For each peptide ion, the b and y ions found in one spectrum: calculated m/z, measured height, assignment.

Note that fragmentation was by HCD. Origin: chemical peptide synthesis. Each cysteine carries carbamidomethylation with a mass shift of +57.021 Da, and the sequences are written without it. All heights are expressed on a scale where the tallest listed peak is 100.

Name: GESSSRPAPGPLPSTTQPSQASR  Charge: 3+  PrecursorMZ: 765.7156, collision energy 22
(175.119,2) [y1]
(187.071,3) [b2]
(262.151,1) [y2]
(274.103,2) [b3]
(323.169,10) [y6²⁺]
(333.188,2) [y3]
(387.199,3) [y7²⁺]
(437.723,2) [y8²⁺]
(463.720,2) [b10²⁺]
(512.246,18) [b11²⁺]
(568.788,55) [b12²⁺]
(580.289,100) [y11²⁺]
(604.269,6) [b6]
(617.315,7) [b13²⁺]
(645.331,57) [y6]
(660.831,6) [b14²⁺]
(685.357,3) [y13²⁺]
(711.355,8) [b15²⁺]
(761.878,7) [b16²⁺]
(762.394,22) [y15²⁺]
(772.358,21) [b8]
(773.390,15) [y7]
(825.908,32) [b17²⁺]
(846.439,6) [y17²⁺]
(874.434,11) [b18²⁺]
(874.438,11) [y8]
(926.433,10) [b10]
(968.006,2) [y19²⁺]
(975.485,6) [y9]
(1055.038,7) [y21²⁺]
(1062.517,5) [y10]
(1136.569,53) [b12]
(1159.570,46) [y11]
(1421.702,2) [b15]
(1650.808,2) [b17]

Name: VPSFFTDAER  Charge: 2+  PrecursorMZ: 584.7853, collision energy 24
(175.119,2) [y1]
(197.128,9) [b2]
(284.160,4) [b3]
(304.162,1) [y2]
(369.674,1) [y6²⁺]
(375.199,4) [y3]
(431.229,3) [b4]
(443.209,1) [y7²⁺]
(486.725,1) [y8²⁺]
(490.226,3) [y4]
(535.251,100) [y9²⁺]
(578.297,2) [b5]
(591.273,9) [y5]
(679.345,1) [b6]
(738.342,15) [y6]
(794.372,2) [b7]
(865.409,1) [b8]
(885.410,9) [y7]
(972.442,22) [y8]
(994.452,1) [b9]
(1069.495,5) [y9]

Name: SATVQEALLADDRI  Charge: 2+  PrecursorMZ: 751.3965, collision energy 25
(132.102,1) [y1]
(159.076,10) [b2]
(260.124,43) [b3]
(288.203,8) [y2]
(359.193,23) [b4]
(403.230,24) [y3]
(487.251,12) [b5]
(518.257,43) [y4]
(572.304,19) [y10²⁺]
(589.294,98) [y5]
(616.294,16) [b6]
(621.838,8) [y11²⁺]
(672.362,9) [y12²⁺]
(685.849,8) [b13²⁺]
(687.331,14) [b7]
(702.378,88) [y6]
(800.415,18) [b8]
(815.462,55) [y7]
(886.499,67) [y8]
(913.499,14) [b9]
(984.536,5) [b10]
(1015.542,80) [y9]
(1143.600,100) [y10]
(1242.669,14) [y11]
(1343.717,4) [y12]

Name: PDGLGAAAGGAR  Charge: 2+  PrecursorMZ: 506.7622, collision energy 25
(175.119,2) [y1]
(213.087,23) [b2]
(246.156,1) [y2]
(270.108,25) [b3]
(303.178,2) [y3]
(360.199,10) [y4]
(372.212,1) [y9²⁺]
(383.193,24) [b4]
(400.722,1) [y10²⁺]
(431.236,17) [y5]
(440.214,4) [b5]
(502.273,30) [y6]
(511.251,10) [b6]
(573.310,19) [y7]
(582.288,5) [b7]
(630.332,100) [y8]
(653.325,4) [b8]
(743.416,9) [y9]
(800.437,42) [y10]
(915.464,33) [y11]

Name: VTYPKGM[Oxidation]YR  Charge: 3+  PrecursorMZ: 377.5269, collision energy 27
(175.119,1) [y1]
(201.123,7) [b2]
(335.671,10) [y5²⁺]
(338.182,1) [y2]
(384.197,100) [y6²⁺]
(397.199,1) [b7²⁺]
(465.729,27) [y7²⁺]
(485.218,1) [y3]
(516.253,15) [y8²⁺]
(542.239,21) [y4]
(670.334,16) [y5]
(767.387,34) [y6]
(930.450,1) [y7]

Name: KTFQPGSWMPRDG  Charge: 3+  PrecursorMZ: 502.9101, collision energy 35
(191.066,1) [y2]
(222.614,9) [y4²⁺]
(230.150,1) [b2]
(253.142,2) [b4²⁺]
(288.134,1) [y5²⁺]
(301.668,1) [b5²⁺]
(330.179,1) [b6²⁺]
(347.167,3) [y3]
(444.220,100) [y4]
(501.727,2) [y9²⁺]
(505.277,12) [b4]
(575.261,30) [y5]
(602.330,1) [b5]
(659.351,5) [b6]
(746.383,7) [b7]
(761.340,12) [y6]
(848.372,8) [y7]
(905.393,4) [y8]
(932.462,5) [b8]
(1002.446,1) [y9]

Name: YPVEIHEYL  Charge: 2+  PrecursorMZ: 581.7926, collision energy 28
(132.102,8) [y1]
(261.123,18) [b2]
(295.165,22) [y2]
(360.192,5) [b3]
(370.192,10) [b6²⁺]
(424.208,2) [y3]
(434.714,60) [b7²⁺]
(451.735,1) [y7²⁺]
(489.234,5) [b4]
(500.261,100) [y8²⁺]
(516.245,15) [b8²⁺]
(561.267,16) [y4]
(602.318,4) [b5]
(674.351,9) [y5]
(739.377,11) [b6]
(803.393,20) [y6]
(868.420,29) [b7]
(902.462,30) [y7]
(999.515,21) [y8]
(1031.483,3) [b8]

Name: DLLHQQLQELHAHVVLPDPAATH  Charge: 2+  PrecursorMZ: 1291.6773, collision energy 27
(156.077,16) [y1]
(257.124,8) [y2]
(328.162,5) [y3]
(342.202,4) [b3]
(479.261,5) [b4]
(496.251,100) [y5]
(607.320,7) [b5]
(611.278,2) [y6]
(708.331,47) [y7]
(735.378,6) [b6]
(821.415,21) [y8]
(848.462,7) [b7]
(881.473,3) [b15²⁺]
(920.484,10) [y9]
(938.015,9) [b16²⁺]
(976.521,4) [b8]
(1019.552,7) [y10]
(1044.055,13) [b18²⁺]
(1052.550,6) [y19²⁺]
(1105.564,7) [b9]
(1121.080,8) [y20²⁺]
(1128.100,5) [b20²⁺]
(1163.619,15) [b21²⁺]
(1177.622,3) [y21²⁺]
(1214.143,13) [b22²⁺]
(1218.648,6) [b10]
(1227.648,3) [y12]
(1234.164,9) [y22²⁺]
(1355.707,4) [b11]
(1364.707,3) [y13]

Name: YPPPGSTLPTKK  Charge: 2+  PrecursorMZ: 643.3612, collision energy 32
(147.113,6) [y1]
(261.123,29) [b2]
(275.208,3) [y2]
(358.176,4) [b3]
(376.255,1) [y3]
(455.229,1) [b4]
(464.777,18) [y9²⁺]
(473.308,16) [y4]
(513.303,63) [y10²⁺]
(561.830,44) [y11²⁺]
(586.392,2) [y5]
(687.440,1) [y6]
(774.472,2) [y7]
(813.414,2) [b8]
(831.493,9) [y8]
(928.546,34) [y9]
(1025.599,100) [y10]
(1122.652,1) [y11]
(1139.609,1) [b11]

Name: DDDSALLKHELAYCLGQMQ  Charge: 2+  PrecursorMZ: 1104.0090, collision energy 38
(147.076,100) [y1]
(231.061,28) [b2]
(278.117,60) [y2]
(346.088,27) [b3]
(433.120,11) [b4]
(504.157,41) [b5]
(562.765,14) [b10²⁺]
(617.241,33) [b6]
(654.825,15) [b12²⁺]
(1124.522,25) [b10]
(1237.606,15) [b11]
(1308.643,9) [b12]

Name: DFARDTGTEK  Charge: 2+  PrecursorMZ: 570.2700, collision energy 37
(147.113,100) [y1]
(263.103,18) [b2]
(276.155,17) [y2]
(377.203,13) [y3]
(434.225,12) [y4]
(490.241,16) [b4]
(512.757,29) [y9²⁺]
(605.268,24) [b5]
(706.315,17) [b6]
(763.337,22) [b7]
(864.385,29) [b8]
(877.437,20) [y8]
(993.427,45) [b9]

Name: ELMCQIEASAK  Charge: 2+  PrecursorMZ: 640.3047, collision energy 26
(147.113,87) [y1]
(243.134,70) [b2]
(453.721,22) [y8²⁺]
(505.262,36) [y5]
(519.241,100) [y9²⁺]
(618.346,80) [y6]
(662.264,21) [b5]
(746.404,33) [y7]
(906.435,94) [y8]
(1037.475,64) [y9]

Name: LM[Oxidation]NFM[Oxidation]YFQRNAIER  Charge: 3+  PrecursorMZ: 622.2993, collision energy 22
(175.119,1) [y1]
(261.127,14) [b2]
(375.170,2) [b3]
(379.717,1) [y6²⁺]
(443.746,1) [y7²⁺]
(517.281,3) [y8²⁺]
(522.238,1) [b4]
(598.812,6) [y9²⁺]
(672.330,9) [y10²⁺]
(724.826,1) [b11²⁺]
(745.864,12) [y11²⁺]
(802.886,100) [y12²⁺]
(876.403,16) [y13²⁺]